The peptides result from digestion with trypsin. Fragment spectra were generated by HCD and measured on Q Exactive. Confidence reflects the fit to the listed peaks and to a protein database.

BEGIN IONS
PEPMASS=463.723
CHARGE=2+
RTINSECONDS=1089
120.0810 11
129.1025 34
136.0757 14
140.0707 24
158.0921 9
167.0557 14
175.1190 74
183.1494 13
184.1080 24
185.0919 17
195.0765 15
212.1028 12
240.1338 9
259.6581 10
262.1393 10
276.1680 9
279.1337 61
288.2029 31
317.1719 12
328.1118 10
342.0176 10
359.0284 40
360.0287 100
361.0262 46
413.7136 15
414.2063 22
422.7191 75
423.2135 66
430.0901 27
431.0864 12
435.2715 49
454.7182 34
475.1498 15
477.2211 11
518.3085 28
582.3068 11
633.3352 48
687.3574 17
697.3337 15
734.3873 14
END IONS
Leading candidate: QTDM(+15.99)FIR [0.99]
Modifications: oxidation on M4
Chemical formula: C39H63N11O13S
Monoisotopic mass: 925.4328 Da
Share of listed intensity explained: 34%
Backbone bonds with an ion: 5 of 6
Order not shown by the fragments: Q1-T2
Explained peaks: y1 (175.1190), y3 (435.2715), y5-CH4SO (633.3352), prec-H2O++ (454.7182), y2 (288.2029), y4-CH4SO (518.3085), y5 (697.3337), b4-NH3 (475.1498), y6-CH4SO (734.3873), b2-H2O (212.1028), y4 (582.3068), F immonium (120.0810), b3-NH3 (328.1118), y1-NH3 (158.0921)